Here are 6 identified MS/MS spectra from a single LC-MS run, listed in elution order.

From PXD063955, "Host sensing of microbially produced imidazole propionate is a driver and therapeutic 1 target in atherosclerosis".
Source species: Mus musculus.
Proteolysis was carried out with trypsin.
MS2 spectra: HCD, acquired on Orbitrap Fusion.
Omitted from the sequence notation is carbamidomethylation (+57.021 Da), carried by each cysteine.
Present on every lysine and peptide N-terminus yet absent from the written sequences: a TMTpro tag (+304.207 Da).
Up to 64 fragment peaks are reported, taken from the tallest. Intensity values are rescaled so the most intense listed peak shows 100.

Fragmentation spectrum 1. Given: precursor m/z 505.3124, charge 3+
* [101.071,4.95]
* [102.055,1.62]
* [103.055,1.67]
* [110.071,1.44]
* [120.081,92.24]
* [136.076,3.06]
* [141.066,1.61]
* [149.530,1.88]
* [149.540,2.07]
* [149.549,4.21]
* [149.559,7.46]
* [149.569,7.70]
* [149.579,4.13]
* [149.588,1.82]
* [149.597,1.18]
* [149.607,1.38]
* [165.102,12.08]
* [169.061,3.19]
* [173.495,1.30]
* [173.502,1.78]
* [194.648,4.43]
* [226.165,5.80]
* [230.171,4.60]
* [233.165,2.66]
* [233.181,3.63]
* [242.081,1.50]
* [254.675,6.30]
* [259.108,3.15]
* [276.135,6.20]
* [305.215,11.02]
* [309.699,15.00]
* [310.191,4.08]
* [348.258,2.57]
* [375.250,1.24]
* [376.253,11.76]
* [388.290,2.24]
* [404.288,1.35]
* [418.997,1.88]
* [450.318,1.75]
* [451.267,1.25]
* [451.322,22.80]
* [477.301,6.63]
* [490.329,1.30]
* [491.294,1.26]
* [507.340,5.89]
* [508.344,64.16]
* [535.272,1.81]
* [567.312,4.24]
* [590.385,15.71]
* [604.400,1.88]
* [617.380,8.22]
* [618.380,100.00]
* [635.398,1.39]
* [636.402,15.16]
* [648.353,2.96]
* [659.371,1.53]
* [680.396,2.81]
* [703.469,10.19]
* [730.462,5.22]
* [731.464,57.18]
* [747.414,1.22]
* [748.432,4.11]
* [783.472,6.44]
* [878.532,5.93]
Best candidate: AELLFQGK
Certainty: high, 99%
Identified fragments:
* [101.071,4.95] (imm Q)
* [102.055,1.62] (imm E)
* [103.055,1.67] (?)
* [110.071,1.44] (?)
* [120.081,92.24] (imm F)
* [136.076,3.06] (?)
* [141.066,1.61] (?)
* [149.530,1.88] (?)
* [149.540,2.07] (?)
* [149.549,4.21] (?)
* [149.559,7.46] (?)
* [149.569,7.70] (?)
* [149.579,4.13] (?)
* [149.588,1.82] (?)
* [149.597,1.18] (?)
* [149.607,1.38] (?)
* [165.102,12.08] (?)
* [169.061,3.19] (?)
* [173.495,1.30] (?)
* [173.502,1.78] (?)
* [194.648,4.43] (?)
* [226.165,5.80] (y1^2)
* [230.171,4.60] (?)
* [233.165,2.66] (?)
* [233.181,3.63] (?)
* [242.081,1.50] (?)
* [254.675,6.30] (y2^2)
* [259.108,3.15] (?)
* [276.135,6.20] (int(FQ))
* [305.215,11.02] (tag ion)
* [309.699,15.00] (?)
* [310.191,4.08] (y3-NH3^2)
* [348.258,2.57] (a1)
* [375.250,1.24] (?)
* [376.253,11.76] (b1)
* [388.290,2.24] (?)
* [404.288,1.35] (?)
* [418.997,1.88] (?)
* [450.318,1.75] (?)
* [451.267,1.25] (?)
* [451.322,22.80] (y1)
* [477.301,6.63] (a2)
* [490.329,1.30] (y2-H2O)
* [491.294,1.26] (?)
* [507.340,5.89] (?)
* [508.344,64.16] (y2)
* [535.272,1.81] (?)
* [567.312,4.24] (?)
* [590.385,15.71] (a3)
* [604.400,1.88] (?)
* [617.380,8.22] (?)
* [618.380,100.00] (b3)
* [635.398,1.39] (?)
* [636.402,15.16] (y3)
* [648.353,2.96] (?)
* [659.371,1.53] (?)
* [680.396,2.81] (?)
* [703.469,10.19] (a4)
* [730.462,5.22] (?)
* [731.464,57.18] (b4)
* [747.414,1.22] (?)
* [748.432,4.11] (?)
* [783.472,6.44] (y4)
* [878.532,5.93] (b5)

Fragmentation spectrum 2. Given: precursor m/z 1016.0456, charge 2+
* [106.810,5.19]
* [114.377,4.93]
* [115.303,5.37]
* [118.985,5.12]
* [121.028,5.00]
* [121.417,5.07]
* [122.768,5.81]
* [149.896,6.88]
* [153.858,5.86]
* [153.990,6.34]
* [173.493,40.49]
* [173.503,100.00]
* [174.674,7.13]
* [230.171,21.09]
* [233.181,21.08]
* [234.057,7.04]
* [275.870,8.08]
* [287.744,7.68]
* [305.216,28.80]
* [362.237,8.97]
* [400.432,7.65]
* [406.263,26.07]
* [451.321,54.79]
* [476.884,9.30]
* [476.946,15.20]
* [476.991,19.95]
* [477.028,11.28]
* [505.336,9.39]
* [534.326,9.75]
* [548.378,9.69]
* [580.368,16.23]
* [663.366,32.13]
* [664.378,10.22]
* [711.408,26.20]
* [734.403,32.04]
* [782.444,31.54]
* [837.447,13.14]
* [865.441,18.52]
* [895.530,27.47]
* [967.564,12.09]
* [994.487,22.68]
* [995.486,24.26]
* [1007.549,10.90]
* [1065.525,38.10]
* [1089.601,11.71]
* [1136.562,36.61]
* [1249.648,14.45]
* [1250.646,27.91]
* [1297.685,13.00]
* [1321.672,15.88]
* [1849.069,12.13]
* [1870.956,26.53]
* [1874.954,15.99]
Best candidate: TQEAMEAALAMEK
Certainty: high, 99%
Identified fragments:
* [106.810,5.19] (?)
* [114.377,4.93] (?)
* [115.303,5.37] (?)
* [118.985,5.12] (?)
* [121.028,5.00] (?)
* [121.417,5.07] (?)
* [122.768,5.81] (?)
* [149.896,6.88] (?)
* [153.858,5.86] (?)
* [153.990,6.34] (?)
* [173.493,40.49] (?)
* [173.503,100.00] (?)
* [174.674,7.13] (?)
* [230.171,21.09] (?)
* [233.181,21.08] (?)
* [234.057,7.04] (?)
* [275.870,8.08] (?)
* [287.744,7.68] (?)
* [305.216,28.80] (tag ion)
* [362.237,8.97] (?)
* [400.432,7.65] (?)
* [406.263,26.07] (b1)
* [451.321,54.79] (y1)
* [476.884,9.30] (?)
* [476.946,15.20] (?)
* [476.991,19.95] (?)
* [477.028,11.28] (?)
* [505.336,9.39] (?)
* [534.326,9.75] (b2)
* [548.378,9.69] (?)
* [580.368,16.23] (y2)
* [663.366,32.13] (b3)
* [664.378,10.22] (?)
* [711.408,26.20] (y3)
* [734.403,32.04] (b4)
* [782.444,31.54] (y4)
* [837.447,13.14] (a5)
* [865.441,18.52] (b5)
* [895.530,27.47] (y5)
* [967.564,12.09] (?)
* [994.487,22.68] (b6)
* [995.486,24.26] (b6 M+1)
* [1007.549,10.90] (?)
* [1065.525,38.10] (b7)
* [1089.601,11.71] (?)
* [1136.562,36.61] (b8)
* [1249.648,14.45] (b9)
* [1250.646,27.91] (?)
* [1297.685,13.00] (y9)
* [1321.672,15.88] (?)
* [1849.069,12.13] (?)
* [1870.956,26.53] (?)
* [1874.954,15.99] (?)

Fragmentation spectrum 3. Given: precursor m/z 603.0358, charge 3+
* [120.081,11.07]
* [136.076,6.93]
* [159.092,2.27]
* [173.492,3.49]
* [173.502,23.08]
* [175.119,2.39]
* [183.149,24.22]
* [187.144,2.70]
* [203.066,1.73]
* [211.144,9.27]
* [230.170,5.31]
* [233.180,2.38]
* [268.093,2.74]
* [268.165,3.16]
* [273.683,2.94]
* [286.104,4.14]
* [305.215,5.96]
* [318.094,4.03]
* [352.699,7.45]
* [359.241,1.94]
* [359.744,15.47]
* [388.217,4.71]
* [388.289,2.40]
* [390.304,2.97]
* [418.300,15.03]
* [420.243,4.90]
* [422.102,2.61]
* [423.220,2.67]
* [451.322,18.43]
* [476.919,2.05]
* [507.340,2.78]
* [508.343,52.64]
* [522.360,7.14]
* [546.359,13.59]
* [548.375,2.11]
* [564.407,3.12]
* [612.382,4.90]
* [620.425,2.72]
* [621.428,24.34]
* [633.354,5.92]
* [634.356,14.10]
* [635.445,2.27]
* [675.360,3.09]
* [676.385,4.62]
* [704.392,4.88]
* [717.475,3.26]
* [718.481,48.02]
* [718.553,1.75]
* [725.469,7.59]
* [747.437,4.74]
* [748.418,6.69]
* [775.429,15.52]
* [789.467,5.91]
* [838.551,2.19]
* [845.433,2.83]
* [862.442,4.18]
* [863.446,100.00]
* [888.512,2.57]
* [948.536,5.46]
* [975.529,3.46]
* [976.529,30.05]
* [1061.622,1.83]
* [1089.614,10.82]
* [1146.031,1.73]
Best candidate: LQSDDILPLGK
Certainty: high, 99%
Identified fragments:
* [120.081,11.07] (?)
* [136.076,6.93] (?)
* [159.092,2.27] (?)
* [173.492,3.49] (?)
* [173.502,23.08] (?)
* [175.119,2.39] (?)
* [183.149,24.22] (int(LP-CO))
* [187.144,2.70] (?)
* [203.066,1.73] (int(SD))
* [211.144,9.27] (int(LP))
* [230.170,5.31] (?)
* [233.180,2.38] (?)
* [268.093,2.74] (?)
* [268.165,3.16] (int(PLG))
* [273.683,2.94] (?)
* [286.104,4.14] (?)
* [305.215,5.96] (tag ion)
* [318.094,4.03] (int(SDD))
* [352.699,7.45] (?)
* [359.241,1.94] (?)
* [359.744,15.47] (y4^2)
* [388.217,4.71] (?)
* [388.289,2.40] (?)
* [390.304,2.97] (a1)
* [418.300,15.03] (b1)
* [420.243,4.90] (?)
* [422.102,2.61] (?)
* [423.220,2.67] (?)
* [451.322,18.43] (y1)
* [476.919,2.05] (?)
* [507.340,2.78] (?)
* [508.343,52.64] (y2)
* [522.360,7.14] (?)
* [546.359,13.59] (b2)
* [548.375,2.11] (?)
* [564.407,3.12] (?)
* [612.382,4.90] (?)
* [620.425,2.72] (?)
* [621.428,24.34] (y3)
* [633.354,5.92] (?)
* [634.356,14.10] (?)
* [635.445,2.27] (?)
* [675.360,3.09] (?)
* [676.385,4.62] (?)
* [704.392,4.88] (?)
* [717.475,3.26] (?)
* [718.481,48.02] (y4)
* [718.553,1.75] (?)
* [725.469,7.59] (?)
* [747.437,4.74] (?)
* [748.418,6.69] (b4)
* [775.429,15.52] (?)
* [789.467,5.91] (?)
* [838.551,2.19] (?)
* [845.433,2.83] (b5-H2O)
* [862.442,4.18] (?)
* [863.446,100.00] (b5)
* [888.512,2.57] (?)
* [948.536,5.46] (a6)
* [975.529,3.46] (?)
* [976.529,30.05] (b6)
* [1061.622,1.83] (a7)
* [1089.614,10.82] (b7)
* [1146.031,1.73] (?)

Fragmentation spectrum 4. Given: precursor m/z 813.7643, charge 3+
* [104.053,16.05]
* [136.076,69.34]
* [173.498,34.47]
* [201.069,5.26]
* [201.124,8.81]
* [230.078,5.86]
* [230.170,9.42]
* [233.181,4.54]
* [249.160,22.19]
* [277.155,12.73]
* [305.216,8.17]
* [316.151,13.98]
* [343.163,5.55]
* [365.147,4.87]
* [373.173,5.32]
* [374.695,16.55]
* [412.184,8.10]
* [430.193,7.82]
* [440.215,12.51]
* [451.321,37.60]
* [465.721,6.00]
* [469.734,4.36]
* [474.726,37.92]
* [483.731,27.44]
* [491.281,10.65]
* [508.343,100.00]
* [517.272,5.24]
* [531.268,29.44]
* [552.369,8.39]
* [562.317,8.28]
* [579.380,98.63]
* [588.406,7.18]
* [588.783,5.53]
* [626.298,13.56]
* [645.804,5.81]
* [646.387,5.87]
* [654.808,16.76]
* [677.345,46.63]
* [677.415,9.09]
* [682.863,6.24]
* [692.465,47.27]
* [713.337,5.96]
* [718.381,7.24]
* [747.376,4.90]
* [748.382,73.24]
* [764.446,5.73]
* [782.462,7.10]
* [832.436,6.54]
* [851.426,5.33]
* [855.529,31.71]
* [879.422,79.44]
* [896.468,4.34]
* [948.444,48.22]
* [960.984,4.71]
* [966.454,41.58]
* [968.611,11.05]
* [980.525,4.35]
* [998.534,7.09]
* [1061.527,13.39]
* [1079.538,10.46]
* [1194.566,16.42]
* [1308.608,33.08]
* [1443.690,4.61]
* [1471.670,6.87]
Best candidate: GEADAMSLDGGYLYIAGK
Certainty: high, 99%
Identified fragments:
* [104.053,16.05] (imm M)
* [136.076,69.34] (imm Y)
* [173.498,34.47] (?)
* [201.069,5.26] (?)
* [201.124,8.81] (int(SL))
* [230.078,5.86] (int(DGG))
* [230.170,9.42] (?)
* [233.181,4.54] (?)
* [249.160,22.19] (int(YL-CO))
* [277.155,12.73] (int(YL))
* [305.216,8.17] (tag ion)
* [316.151,13.98] (int(SLD))
* [343.163,5.55] (int(LDGG))
* [365.147,4.87] (?)
* [373.173,5.32] (int(SLDG))
* [374.695,16.55] (?)
* [412.184,8.10] (?)
* [430.193,7.82] (?)
* [440.215,12.51] (?)
* [451.321,37.60] (y1)
* [465.721,6.00] (?)
* [469.734,4.36] (?)
* [474.726,37.92] (?)
* [483.731,27.44] (?)
* [491.281,10.65] (b2)
* [508.343,100.00] (y2)
* [517.272,5.24] (?)
* [531.268,29.44] (?)
* [552.369,8.39] (?)
* [562.317,8.28] (b3)
* [579.380,98.63] (y3)
* [588.406,7.18] (?)
* [588.783,5.53] (?)
* [626.298,13.56] (?)
* [645.804,5.81] (?)
* [646.387,5.87] (?)
* [654.808,16.76] (?)
* [677.345,46.63] (b4)
* [677.415,9.09] (?)
* [682.863,6.24] (?)
* [692.465,47.27] (y4)
* [713.337,5.96] (?)
* [718.381,7.24] (?)
* [747.376,4.90] (?)
* [748.382,73.24] (b5)
* [764.446,5.73] (?)
* [782.462,7.10] (?)
* [832.436,6.54] (?)
* [851.426,5.33] (a6)
* [855.529,31.71] (y5)
* [879.422,79.44] (b6)
* [896.468,4.34] (?)
* [948.444,48.22] (b7-H2O)
* [960.984,4.71] (?)
* [966.454,41.58] (b7)
* [968.611,11.05] (y6)
* [980.525,4.35] (?)
* [998.534,7.09] (?)
* [1061.527,13.39] (b8-H2O)
* [1079.538,10.46] (b8)
* [1194.566,16.42] (b9)
* [1308.608,33.08] (b11)
* [1443.690,4.61] (?)
* [1471.670,6.87] (b12)

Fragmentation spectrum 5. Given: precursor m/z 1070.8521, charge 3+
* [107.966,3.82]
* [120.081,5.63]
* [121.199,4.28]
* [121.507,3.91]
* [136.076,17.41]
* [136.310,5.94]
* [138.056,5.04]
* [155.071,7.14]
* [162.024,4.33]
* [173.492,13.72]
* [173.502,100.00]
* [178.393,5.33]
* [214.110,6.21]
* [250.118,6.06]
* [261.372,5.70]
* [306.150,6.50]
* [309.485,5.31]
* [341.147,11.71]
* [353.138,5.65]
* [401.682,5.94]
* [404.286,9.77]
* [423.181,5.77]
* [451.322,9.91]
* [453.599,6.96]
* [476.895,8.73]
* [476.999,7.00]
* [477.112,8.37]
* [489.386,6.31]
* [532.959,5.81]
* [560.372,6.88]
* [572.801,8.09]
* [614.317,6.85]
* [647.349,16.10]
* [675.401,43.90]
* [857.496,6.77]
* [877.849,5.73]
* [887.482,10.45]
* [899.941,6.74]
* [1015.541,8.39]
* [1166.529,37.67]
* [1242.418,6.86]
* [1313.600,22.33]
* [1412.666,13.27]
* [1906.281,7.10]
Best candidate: VGVDPDQETYINYVFPCFDSAQSVR
Certainty: fairly high, 90%
Identified fragments:
* [107.966,3.82] (?)
* [120.081,5.63] (imm F)
* [121.199,4.28] (?)
* [121.507,3.91] (?)
* [136.076,17.41] (imm Y)
* [136.310,5.94] (?)
* [138.056,5.04] (?)
* [155.071,7.14] (?)
* [162.024,4.33] (?)
* [173.492,13.72] (?)
* [173.502,100.00] (?)
* [178.393,5.33] (?)
* [214.110,6.21] (?)
* [250.118,6.06] (?)
* [261.372,5.70] (?)
* [306.150,6.50] (?)
* [309.485,5.31] (?)
* [341.147,11.71] (int(PDQ))
* [353.138,5.65] (?)
* [401.682,5.94] (?)
* [404.286,9.77] (b1)
* [423.181,5.77] (?)
* [451.322,9.91] (?)
* [453.599,6.96] (?)
* [476.895,8.73] (?)
* [476.999,7.00] (?)
* [477.112,8.37] (?)
* [489.386,6.31] (?)
* [532.959,5.81] (?)
* [560.372,6.88] (b3)
* [572.801,8.09] (?)
* [614.317,6.85] (?)
* [647.349,16.10] (y6)
* [675.401,43.90] (b4)
* [857.496,6.77] (?)
* [877.849,5.73] (?)
* [887.482,10.45] (b6)
* [899.941,6.74] (?)
* [1015.541,8.39] (b7)
* [1166.529,37.67] (y10)
* [1242.418,6.86] (?)
* [1313.600,22.33] (y11)
* [1412.666,13.27] (y12)
* [1906.281,7.10] (?)

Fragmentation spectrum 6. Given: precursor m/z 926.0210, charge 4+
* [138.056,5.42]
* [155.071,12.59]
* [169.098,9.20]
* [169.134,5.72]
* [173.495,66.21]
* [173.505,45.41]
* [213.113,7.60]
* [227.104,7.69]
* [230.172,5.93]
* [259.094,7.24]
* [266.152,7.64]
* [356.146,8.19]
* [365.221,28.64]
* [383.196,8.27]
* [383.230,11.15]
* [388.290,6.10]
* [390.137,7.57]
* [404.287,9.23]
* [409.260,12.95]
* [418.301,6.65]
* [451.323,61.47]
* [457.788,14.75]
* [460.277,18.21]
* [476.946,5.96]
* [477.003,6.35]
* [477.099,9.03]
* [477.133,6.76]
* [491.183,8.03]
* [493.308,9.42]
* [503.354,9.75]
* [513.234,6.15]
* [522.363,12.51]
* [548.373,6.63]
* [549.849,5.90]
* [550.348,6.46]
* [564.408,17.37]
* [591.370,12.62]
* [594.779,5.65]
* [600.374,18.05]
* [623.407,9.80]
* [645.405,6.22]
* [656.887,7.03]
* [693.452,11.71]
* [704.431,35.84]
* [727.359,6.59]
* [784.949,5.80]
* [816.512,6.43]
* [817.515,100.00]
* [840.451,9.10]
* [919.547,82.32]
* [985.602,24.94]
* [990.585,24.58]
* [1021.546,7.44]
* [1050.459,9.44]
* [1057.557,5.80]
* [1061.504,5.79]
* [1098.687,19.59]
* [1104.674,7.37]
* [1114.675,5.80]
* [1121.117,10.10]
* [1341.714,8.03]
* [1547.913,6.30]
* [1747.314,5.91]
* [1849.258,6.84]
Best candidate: VVSNLPAITMEEVAPVSVSDAALLAPEEIK
Certainty: fairly high, 90%
Identified fragments:
* [138.056,5.42] (?)
* [155.071,12.59] (?)
* [169.098,9.20] (int(PA))
* [169.134,5.72] (?)
* [173.495,66.21] (?)
* [173.505,45.41] (?)
* [213.113,7.60] (?)
* [227.104,7.69] (int(PE))
* [230.172,5.93] (?)
* [259.094,7.24] (int(EE))
* [266.152,7.64] (?)
* [356.146,8.19] (int(PEE))
* [365.221,28.64] (?)
* [383.196,8.27] (?)
* [383.230,11.15] (int(PAIT))
* [388.290,6.10] (?)
* [390.137,7.57] (int(MEE))
* [404.287,9.23] (b1)
* [409.260,12.95] (?)
* [418.301,6.65] (?)
* [451.323,61.47] (y1)
* [457.788,14.75] (?)
* [460.277,18.21] (y5^2)
* [476.946,5.96] (?)
* [477.003,6.35] (?)
* [477.099,9.03] (?)
* [477.133,6.76] (?)
* [491.183,8.03] (int(TMEE))
* [493.308,9.42] (?)
* [503.354,9.75] (b2)
* [513.234,6.15] (?)
* [522.363,12.51] (?)
* [548.373,6.63] (?)
* [549.849,5.90] (?)
* [550.348,6.46] (?)
* [564.408,17.37] (y2)
* [591.370,12.62] (?)
* [594.779,5.65] (?)
* [600.374,18.05] (?)
* [623.407,9.80] (?)
* [645.405,6.22] (?)
* [656.887,7.03] (?)
* [693.452,11.71] (y3)
* [704.431,35.84] (b4)
* [727.359,6.59] (?)
* [784.949,5.80] (?)
* [816.512,6.43] (?)
* [817.515,100.00] (b5)
* [840.451,9.10] (?)
* [919.547,82.32] (y5)
* [985.602,24.94] (b7)
* [990.585,24.58] (y6)
* [1021.546,7.44] (?)
* [1050.459,9.44] (?)
* [1057.557,5.80] (?)
* [1061.504,5.79] (?)
* [1098.687,19.59] (b8)
* [1104.674,7.37] (?)
* [1114.675,5.80] (?)
* [1121.117,10.10] (?)
* [1341.714,8.03] (?)
* [1547.913,6.30] (?)
* [1747.314,5.91] (?)
* [1849.258,6.84] (?)